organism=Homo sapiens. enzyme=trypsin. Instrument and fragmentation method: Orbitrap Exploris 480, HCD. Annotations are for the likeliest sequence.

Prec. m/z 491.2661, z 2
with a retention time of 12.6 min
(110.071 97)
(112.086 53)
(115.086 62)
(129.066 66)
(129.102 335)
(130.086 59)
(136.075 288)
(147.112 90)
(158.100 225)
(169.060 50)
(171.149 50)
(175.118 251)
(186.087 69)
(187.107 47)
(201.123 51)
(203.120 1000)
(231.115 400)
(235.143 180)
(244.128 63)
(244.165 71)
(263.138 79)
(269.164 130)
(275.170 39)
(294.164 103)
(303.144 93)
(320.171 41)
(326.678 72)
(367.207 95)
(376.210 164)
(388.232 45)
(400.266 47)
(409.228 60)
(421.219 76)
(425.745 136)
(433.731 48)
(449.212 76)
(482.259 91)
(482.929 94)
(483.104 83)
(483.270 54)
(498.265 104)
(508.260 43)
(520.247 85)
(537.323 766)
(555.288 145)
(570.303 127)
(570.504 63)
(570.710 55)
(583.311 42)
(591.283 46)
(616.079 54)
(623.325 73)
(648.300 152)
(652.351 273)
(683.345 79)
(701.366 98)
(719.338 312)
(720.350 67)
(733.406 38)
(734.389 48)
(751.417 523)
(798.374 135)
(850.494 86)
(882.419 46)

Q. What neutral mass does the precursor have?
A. It comes to 980.518 Da, via (m/z − 1.00728) × 2.

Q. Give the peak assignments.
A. 147.112 [y1]; 244.165 [y2]; 400.266 [y3]; 537.323 [y4]; 269.164 [y4 2+]; 652.351 [y5]; 326.678 [y5 2+]; 751.417 [y6]; 376.210 [y6 2+]; 850.494 [y7]; 425.745 [y7 2+]; 231.115 [b2]; 129.102 [y1-H2O]; 130.086 [y1-NH3]; 733.406 [y6-H2O]; 734.389 [y6-NH3]; 367.207 [y6-H2O 2+]; 720.350 [b6-H2O]; 203.120 [a2]; 482.259 [prec-H2O 2+]; 294.164 [internal HR]; 508.260 [internal VDHR]; 110.071 [imm. H]; 112.086 [imm. R-NH3]

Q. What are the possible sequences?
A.
  MVVDHRPK	0.99

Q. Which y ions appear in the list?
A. y1, y2, y3, y4, y5, y6 and y7.

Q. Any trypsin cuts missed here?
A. No, none.

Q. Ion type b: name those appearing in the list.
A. b2.